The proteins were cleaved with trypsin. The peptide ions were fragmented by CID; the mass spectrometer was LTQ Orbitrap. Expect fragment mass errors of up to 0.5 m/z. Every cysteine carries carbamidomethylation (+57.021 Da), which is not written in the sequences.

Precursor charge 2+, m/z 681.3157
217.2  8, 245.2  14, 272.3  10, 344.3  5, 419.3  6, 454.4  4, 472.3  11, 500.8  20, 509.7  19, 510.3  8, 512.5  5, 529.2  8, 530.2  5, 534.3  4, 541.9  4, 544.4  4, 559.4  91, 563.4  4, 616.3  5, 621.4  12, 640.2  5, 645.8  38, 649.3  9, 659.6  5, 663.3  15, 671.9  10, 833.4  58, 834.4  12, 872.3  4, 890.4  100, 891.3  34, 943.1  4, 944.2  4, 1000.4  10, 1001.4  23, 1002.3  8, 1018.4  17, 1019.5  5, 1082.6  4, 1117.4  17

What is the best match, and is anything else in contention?
1. MIVQGPDSDM[Oxidation]PR (99%)

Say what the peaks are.
272.3: y2 +PR, 419.3: y3 +M[Oxidation], 534.3: y4 +D, 621.4: y5 +S, 833.4: y7 +PD, 890.4: y8 +G, 1018.4: y9 +Q, 509.7: y9++, 1117.4: y10 +V, 559.4: y10++, 245.2: b2 +MI, 344.3: b3 +V, 472.3: b4 +Q, 529.2: b5 +G, 872.3: y8-H2O, 1000.4: y9-H2O, 1001.4: y9-NH3, 500.8: y9-H2O++, 454.4: b4-H2O, 217.2: a2, 834.4: y7 isotope, 891.3: y8 isotope, 1002.3: y9-NH3 isotope, 1019.5: y9 isotope

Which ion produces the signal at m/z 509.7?
The ion observed at m/z 509.7 is y9++. It represents the last 9 residues (QGPDSDMPR), charge 2+.